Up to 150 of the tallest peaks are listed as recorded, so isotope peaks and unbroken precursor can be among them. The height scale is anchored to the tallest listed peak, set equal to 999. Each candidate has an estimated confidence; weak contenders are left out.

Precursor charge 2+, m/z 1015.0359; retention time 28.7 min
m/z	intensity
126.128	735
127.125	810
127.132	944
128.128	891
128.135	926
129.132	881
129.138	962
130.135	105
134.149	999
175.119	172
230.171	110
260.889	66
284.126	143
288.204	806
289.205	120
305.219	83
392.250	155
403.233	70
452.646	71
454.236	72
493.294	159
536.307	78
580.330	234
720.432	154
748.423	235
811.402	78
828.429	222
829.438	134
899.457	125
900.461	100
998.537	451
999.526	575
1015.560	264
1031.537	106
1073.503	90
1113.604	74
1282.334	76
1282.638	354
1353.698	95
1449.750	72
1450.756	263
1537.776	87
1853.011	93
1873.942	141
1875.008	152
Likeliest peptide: (+304.21)-STSPAPADVAPAQEDLR
How sure: 99%
Alternative assignments: none close
Formula: C80[13C]7H142N22[15N]2O31
Intensity explained: 80%
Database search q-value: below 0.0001
Source protein: Ras GTPase-activating protein-binding protein 1 (G3bp1, P97855)
Residues: 229-245
Taxon: Mus musculus
Observed mass: 2028.057 Da
Order not shown by the fragments: P4-A5, P6-D8, P11-E14
Interpreted peaks:
126.128 → reporter ion
127.125 → reporter ion
127.132 → reporter ion
128.128 → reporter ion
128.135 → reporter ion
129.132 → reporter ion
129.138 → reporter ion
130.135 → reporter ion
134.149 → reporter ion
175.119 → y1
284.126 → PAD internal
288.204 → y2
289.205 → y2 iso1
305.219 → tag ion
392.250 → b1
403.233 → y3
454.236 → PADVA internal
493.294 → b2
580.330 → b3
748.423 → b5
811.402 → y7-NH3
828.429 → y7
829.438 → y7 iso1
899.457 → y8
900.461 → y8 iso1
998.537 → y9
1031.537 → b8
1449.750 → y14

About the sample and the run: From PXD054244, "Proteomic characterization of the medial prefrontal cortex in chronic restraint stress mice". Sample origin: Mus musculus. Sample details: material: medial prefrontal cortex. The digestion used trypsin. The instrument was Orbitrap Fusion Lumos.